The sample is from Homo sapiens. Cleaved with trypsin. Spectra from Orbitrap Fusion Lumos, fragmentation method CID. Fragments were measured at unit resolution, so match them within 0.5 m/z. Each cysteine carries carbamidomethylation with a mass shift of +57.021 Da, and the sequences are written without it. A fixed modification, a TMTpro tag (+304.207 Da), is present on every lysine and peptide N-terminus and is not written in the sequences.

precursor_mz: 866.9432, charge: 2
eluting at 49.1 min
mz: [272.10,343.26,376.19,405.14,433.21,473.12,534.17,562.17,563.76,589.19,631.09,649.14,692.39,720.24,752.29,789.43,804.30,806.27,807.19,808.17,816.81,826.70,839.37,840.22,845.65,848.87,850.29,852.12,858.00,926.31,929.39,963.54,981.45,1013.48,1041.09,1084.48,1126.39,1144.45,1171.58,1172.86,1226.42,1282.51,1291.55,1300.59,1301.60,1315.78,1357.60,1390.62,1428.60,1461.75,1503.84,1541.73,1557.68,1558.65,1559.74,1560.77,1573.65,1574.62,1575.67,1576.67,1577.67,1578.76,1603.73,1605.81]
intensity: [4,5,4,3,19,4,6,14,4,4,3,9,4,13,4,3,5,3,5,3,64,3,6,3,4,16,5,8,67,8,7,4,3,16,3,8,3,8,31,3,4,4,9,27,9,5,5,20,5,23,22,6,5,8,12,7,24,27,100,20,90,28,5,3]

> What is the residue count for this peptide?
13 amino acid residues.

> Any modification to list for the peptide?
No, there is none to report.

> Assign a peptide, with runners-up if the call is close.
QESASSSYFVAPR (high)

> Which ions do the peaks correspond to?
y2 = 272.10; y3 = 343.26; y5 = 589.19; y6 = 752.29; y7 = 839.37; y8 = 926.31; y9 = 1013.48; y10 = 1084.48; y11 = 1171.58; y12 = 1300.59; b1 = 433.21; b2 = 562.17; b3 = 649.14; b4 = 720.24; b7 = 981.45; b8 = 1144.45; b9 = 1291.55; b10 = 1390.62; b11 = 1461.75; b12 = 1558.65; y12-H2O = 1282.51; b5-H2O = 789.43; b7-H2O = 963.54; b8-H2O = 1126.39; b12-NH3 = 1541.73; a1 = 405.14; a4 = 692.39; parent-H2O^2 = 858.00; y7+i = 840.22; y12+i = 1301.60

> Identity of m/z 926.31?
Peak m/z 926.31 -> y8: the last 8 residues (SSYFVAPR), charge 1+.